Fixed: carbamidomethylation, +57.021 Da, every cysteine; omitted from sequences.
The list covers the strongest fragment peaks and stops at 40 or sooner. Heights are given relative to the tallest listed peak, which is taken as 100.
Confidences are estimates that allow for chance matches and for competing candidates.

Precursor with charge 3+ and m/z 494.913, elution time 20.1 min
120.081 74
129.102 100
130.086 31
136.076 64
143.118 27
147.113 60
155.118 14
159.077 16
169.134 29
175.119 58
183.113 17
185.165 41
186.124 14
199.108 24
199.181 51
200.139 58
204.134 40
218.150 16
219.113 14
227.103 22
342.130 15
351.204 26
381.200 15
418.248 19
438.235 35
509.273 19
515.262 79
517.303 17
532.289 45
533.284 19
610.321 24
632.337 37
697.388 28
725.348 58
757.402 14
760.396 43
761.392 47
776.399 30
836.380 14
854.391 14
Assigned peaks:
120.081: Imm-F
129.102: y1-18
130.086: y1-17
147.113: y1
159.077: int. AS
183.113: b2-17
186.124: y2-18
199.108: int. PE-28
200.139: b2
204.134: y2
219.113: int. AF
227.103: int. PE
342.130: int. PED
351.204: y3
418.248: b4
438.235: y4
509.273: y5
515.262: b5-17
532.289: b5
610.321: y6
725.348: y7
836.380: y8-18
854.391: y8
Sequences that fit:
1. KAFANPEDTASFGK (confident)
Molecular formula: C66H99N17O22
Monoisotopic mass: 1481.7151 Da
Intensity explained: 60%
Bonds covered: 11 of 13
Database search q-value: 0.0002
Taxon: Gallus gallus
Observed mass: 1481.717 Da

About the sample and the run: This sample is of Gallus gallus origin. Recorded for this sample: material: enrichment culture cell pellet from caecal digesta; treatment: 13C-labelled myo-inositol, 1 mM; dose: 1 mM; time: 8 hour incubation; medium: anaerobic minimal medium, 39 °C. Proteolytic enzyme: trypsin. Fragmentation by HCD; spectra measured on Q Exactive HF.